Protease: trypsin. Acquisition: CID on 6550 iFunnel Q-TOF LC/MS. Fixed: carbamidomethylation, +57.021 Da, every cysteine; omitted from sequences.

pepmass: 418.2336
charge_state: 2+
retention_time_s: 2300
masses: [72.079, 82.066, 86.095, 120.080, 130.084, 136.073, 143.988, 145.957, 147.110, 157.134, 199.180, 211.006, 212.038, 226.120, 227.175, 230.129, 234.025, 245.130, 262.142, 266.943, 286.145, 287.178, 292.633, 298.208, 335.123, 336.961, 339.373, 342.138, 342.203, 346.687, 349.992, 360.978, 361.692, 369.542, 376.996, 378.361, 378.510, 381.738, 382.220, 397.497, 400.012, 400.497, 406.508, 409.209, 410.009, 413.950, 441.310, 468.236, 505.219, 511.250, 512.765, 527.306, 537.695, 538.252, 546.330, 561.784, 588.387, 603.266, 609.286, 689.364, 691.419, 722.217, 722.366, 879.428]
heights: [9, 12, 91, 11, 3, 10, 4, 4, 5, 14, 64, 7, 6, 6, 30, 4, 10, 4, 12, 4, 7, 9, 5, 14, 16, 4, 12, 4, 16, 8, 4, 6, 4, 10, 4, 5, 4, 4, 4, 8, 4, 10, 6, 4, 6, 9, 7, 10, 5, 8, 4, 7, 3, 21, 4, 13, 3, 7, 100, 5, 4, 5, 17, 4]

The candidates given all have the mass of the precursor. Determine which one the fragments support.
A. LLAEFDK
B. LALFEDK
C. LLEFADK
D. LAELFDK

A.

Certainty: very high
Peak assignments: 86.095 is imm(L/I); 120.080 is imm(F); 130.084 is y1-NH3; 147.110 is y1; 199.180 is a2; 227.175 is b2; 262.142 is y2; 298.208 is b3; 361.692 is y6^2; 409.209 is y3; 538.252 is y4; 609.286 is y5; 689.364 is b6; 722.366 is y6